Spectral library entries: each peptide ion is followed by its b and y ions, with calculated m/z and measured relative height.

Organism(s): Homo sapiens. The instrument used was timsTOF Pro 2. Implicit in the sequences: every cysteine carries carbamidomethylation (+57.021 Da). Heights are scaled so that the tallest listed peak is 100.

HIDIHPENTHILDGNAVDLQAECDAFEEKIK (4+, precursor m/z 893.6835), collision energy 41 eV
251.150	68	b2
260.197	55	y2
479.261	52	b4
517.334	40	y4
570.274	59	y9^2+
597.786	98	b10^2+
616.320	46	b5
634.795	44	y10^2+
646.377	52	y5
654.328	40	b11^2+
670.314	61	y11^2+
710.870	69	b12^2+
713.373	31	b6
734.343	44	y12^2+
768.384	46	b13^2+
790.885	100	y13^2+
793.445	53	y6
842.416	53	b7
848.398	68	y14^2+
853.916	54	b15^2+
864.483	27	y7
889.434	58	b16^2+
938.969	47	b17^2+
979.509	36	y8
996.482	31	b18^2+
1053.024	92	b19^2+
1076.497	40	y19^2+
1117.053	38	b20^2+
1133.039	6	y20^2+
1139.540	30	y9
1152.572	31	b21^2+
1189.581	40	y21^2+
1194.565	14	b10
1217.093	33	b22^2+
1268.583	6	y10
1307.649	7	b11
1339.620	38	y11
1354.622	32	b24^2+
1390.141	38	b25^2+
1467.678	38	y12
1528.196	51	b27^2+
1695.789	14	y14

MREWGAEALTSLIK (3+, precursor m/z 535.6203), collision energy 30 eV
460.313	45	y4
561.361	15	y5
731.329	15	b6
745.482	8	y7
860.372	100	b7
874.524	78	y8

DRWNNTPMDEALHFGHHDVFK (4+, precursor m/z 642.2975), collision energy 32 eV
508.277	55	y4
572.258	100	b4
618.817	71	y10^2+
630.259	60	b10^2+
686.300	24	b5
776.371	42	y13^2+
787.348	18	b6
841.891	57	y14^2+
890.417	84	y15^2+
986.484	36	y8
1123.543	57	y9
1226.074	53	y20^2+

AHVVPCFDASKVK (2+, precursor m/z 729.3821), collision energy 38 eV
209.103	30	b2
308.172	68	b3
407.240	100	b4
461.308	27	y4
532.345	30	y5
647.372	41	y6
664.324	38	b6
794.441	13	y7
926.419	8	b8
954.471	24	y8
1051.524	67	y9
1150.593	44	y10
1212.583	26	b11
1249.661	23	y11

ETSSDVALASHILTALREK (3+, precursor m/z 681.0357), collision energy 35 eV
432.257	56	y3
520.189	53	b5
540.830	69	y9^2+
545.341	36	y4
584.346	59	y10^2+
616.378	36	y5
619.257	63	b6
619.864	100	y11^2+
676.406	47	y12^2+
690.294	43	b7
711.925	90	y13^2+
717.425	40	y6
761.459	82	y14^2+
818.973	70	y15^2+
830.509	66	y7
862.489	44	y16^2+
874.415	55	b9
906.005	92	y17^2+
943.594	45	y8
956.529	58	y18^2+
1080.652	32	y9
1167.684	52	y10
1238.722	17	y11
1324.674	29	b13

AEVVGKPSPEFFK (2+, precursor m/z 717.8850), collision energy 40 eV
201.087	59	b2
294.181	66	y2
300.155	56	b3
399.224	24	b4
441.250	61	y3
456.245	44	b5
584.340	33	b6
667.345	19	y5
681.393	20	b7
754.377	15	y6
768.425	18	b8
851.430	100	y7
865.478	10	b9
979.525	22	y8
994.520	11	b10
1036.546	38	y9
1135.615	42	y10
1141.589	13	b11
1234.683	11	y11
1288.657	18	b12

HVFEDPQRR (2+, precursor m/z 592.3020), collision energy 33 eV
237.135	76	b2
513.246	23	b4
556.331	100	y4
628.273	38	b5
671.358	46	y5
800.401	28	y6
853.384	47	b7
947.469	89	y7
1009.485	96	b8
1046.538	35	y8

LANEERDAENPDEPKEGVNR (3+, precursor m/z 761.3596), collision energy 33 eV
464.746	85	y8^2+
627.807	100	y11^2+
799.442	42	y7
1028.464	91	b9
1043.512	58	y9
1142.507	18	b10
1239.560	54	b11

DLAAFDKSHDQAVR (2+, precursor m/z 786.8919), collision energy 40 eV
300.155	20	b3
345.224	28	y3
371.193	100	b4
473.283	67	y4
588.310	37	y5
633.288	58	b6
725.369	76	y6
812.401	48	y7
848.415	18	b8
940.496	55	y8
1055.523	60	y9
1100.501	36	b10
1202.591	56	y10
1228.559	50	b11
1273.628	44	y11
1299.596	10	b12
1344.666	32	y12

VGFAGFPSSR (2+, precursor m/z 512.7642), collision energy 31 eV
262.151	57	y2
349.183	69	y3
446.236	68	y4
593.304	38	y5
650.326	48	y6
721.363	100	y7
868.431	40	y8
925.453	83	y9

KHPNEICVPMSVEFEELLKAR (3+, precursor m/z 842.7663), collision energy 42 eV
246.156	56	y2
266.161	62	b2
360.195	67	b6^2+
365.235	29	y6^2+
374.251	100	y3
429.756	16	y7^2+
440.211	78	b7^2+
487.335	21	y4
489.745	73	b8^2+
538.271	83	b9^2+
600.419	35	y5
603.792	29	b10^2+
617.346	55	y10^2+
647.308	65	b11^2+
660.862	58	y11^2+
719.383	18	b6
729.462	23	y6
761.363	30	b13^2+
774.908	26	y13^2+
824.442	58	y14^2+
858.504	27	y7
879.414	39	b7
961.000	25	y16^2+
963.940	69	b16^2+
978.483	53	b8
1005.573	42	y8
1020.482	76	b17^2+
1082.542	60	y18^2+
1131.069	53	y19^2+
1134.615	68	y9
1206.576	27	b10
1233.684	32	y10
1320.716	36	y11
1392.676	38	b12
1451.756	41	y12
1521.719	27	b13
1548.809	13	y13